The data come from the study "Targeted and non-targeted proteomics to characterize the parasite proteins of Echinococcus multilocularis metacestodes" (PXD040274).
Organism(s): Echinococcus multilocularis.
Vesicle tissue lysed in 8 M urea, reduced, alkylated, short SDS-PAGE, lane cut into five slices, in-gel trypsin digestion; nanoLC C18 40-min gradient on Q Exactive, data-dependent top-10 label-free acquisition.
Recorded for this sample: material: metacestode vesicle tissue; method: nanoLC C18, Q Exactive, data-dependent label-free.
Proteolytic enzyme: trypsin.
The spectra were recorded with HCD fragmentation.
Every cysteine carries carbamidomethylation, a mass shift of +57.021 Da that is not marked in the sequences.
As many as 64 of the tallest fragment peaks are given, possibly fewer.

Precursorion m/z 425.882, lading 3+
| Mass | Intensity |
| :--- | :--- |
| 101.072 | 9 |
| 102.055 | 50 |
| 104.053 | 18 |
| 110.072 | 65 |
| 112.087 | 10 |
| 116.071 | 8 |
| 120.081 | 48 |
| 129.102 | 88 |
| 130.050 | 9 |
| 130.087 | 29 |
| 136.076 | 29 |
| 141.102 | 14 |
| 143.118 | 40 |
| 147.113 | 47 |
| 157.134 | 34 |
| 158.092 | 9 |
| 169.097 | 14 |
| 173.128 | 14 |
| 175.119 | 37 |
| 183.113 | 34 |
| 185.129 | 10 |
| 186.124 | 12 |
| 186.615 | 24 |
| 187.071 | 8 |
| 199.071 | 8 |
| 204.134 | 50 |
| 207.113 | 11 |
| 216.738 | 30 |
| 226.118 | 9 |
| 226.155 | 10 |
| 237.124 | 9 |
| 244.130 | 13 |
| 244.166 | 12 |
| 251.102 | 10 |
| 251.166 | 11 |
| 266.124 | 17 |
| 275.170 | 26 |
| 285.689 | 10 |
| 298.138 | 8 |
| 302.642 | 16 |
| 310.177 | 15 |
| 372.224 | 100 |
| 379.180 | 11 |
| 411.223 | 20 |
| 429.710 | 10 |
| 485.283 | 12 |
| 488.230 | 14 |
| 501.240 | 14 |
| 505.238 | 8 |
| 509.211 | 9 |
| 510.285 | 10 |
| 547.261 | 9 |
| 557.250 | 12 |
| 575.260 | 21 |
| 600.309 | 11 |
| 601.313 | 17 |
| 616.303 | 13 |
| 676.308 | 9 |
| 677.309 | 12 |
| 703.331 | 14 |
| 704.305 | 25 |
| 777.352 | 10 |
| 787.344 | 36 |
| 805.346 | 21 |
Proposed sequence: MREASETVPAGK
Reliability: very strong, 99%
Also possible: none close
PTMs: none | Chemical formula: C52H90N16O19S | Matched intensity: 47% | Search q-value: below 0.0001 | Measured neutral mass: 1274.624 Da | Stretches of unproven order: M1-A4
Peak annotations:
- imm. E, 102.055
- imm. M, 104.053
- imm. R-NH3, 112.087
- y1-H2O, 129.102
- y1-NH3, 130.087
- y1, 147.113
- y2-H2O, 186.124
- y4++, 186.615
- y2, 204.134
- internal PAG, 226.118
- y3, 275.170
- y4, 372.224
- b4, 488.230
- b9++, 501.240
- b5-H2O, 557.250
- b5, 575.260
- a6, 676.308
- b6, 704.305
- a7, 777.352
- b7-H2O, 787.344
- b7, 805.346